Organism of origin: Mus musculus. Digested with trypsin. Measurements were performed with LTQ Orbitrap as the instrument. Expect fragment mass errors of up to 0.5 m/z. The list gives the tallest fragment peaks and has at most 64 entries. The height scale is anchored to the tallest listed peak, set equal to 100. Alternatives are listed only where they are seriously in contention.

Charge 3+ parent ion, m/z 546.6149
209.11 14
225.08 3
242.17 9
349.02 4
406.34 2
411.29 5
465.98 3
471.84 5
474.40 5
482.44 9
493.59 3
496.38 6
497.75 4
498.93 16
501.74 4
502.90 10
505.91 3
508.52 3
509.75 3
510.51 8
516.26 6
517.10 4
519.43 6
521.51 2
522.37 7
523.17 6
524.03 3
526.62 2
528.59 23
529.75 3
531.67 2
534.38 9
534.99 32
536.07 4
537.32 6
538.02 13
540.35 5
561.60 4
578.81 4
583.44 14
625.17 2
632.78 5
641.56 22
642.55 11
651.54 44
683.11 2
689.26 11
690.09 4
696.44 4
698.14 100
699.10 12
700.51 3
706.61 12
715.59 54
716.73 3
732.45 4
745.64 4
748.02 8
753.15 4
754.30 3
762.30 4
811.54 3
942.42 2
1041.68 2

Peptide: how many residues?
Residue count: 14.

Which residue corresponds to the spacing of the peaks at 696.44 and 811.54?
The step is 115.10; aspartate (D) has residue mass 115.03 and matches it.

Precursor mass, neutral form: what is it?
Take the m/z, subtract 1.00728, multiply what remains by 3, and you get 1636.823 Da.

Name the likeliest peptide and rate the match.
{"AHKPYTEDLTAHVR": 0.99}

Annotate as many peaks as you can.
411.29 (y3), 482.44 (y4), 583.44 (y5), 696.44 (y6), 811.54 (y7), 1041.68 (y9), 521.51 (y9^2), 651.54 (y11^2), 715.59 (y12^2), 209.11 (b2), 698.14 (b6), 942.42 (b8), 528.59 (b9^2), 578.81 (b10^2), 683.11 (b12^2), 732.45 (b13^2), 706.61 (y12-H2O^2), 699.10 (b6+i)

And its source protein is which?
Polypeptide N-acetylgalactosaminyltransferase 18 (Galnt18, Q8K1B9), residues 401 to 414.

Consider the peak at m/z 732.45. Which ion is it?
m/z: 732.45 | Ion: b13^2 | Description: the first 13 residues (AHKPYTEDLTAHV), charge 2+

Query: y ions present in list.
y3, y4, y5, y6, y7, y9, y11 and y12.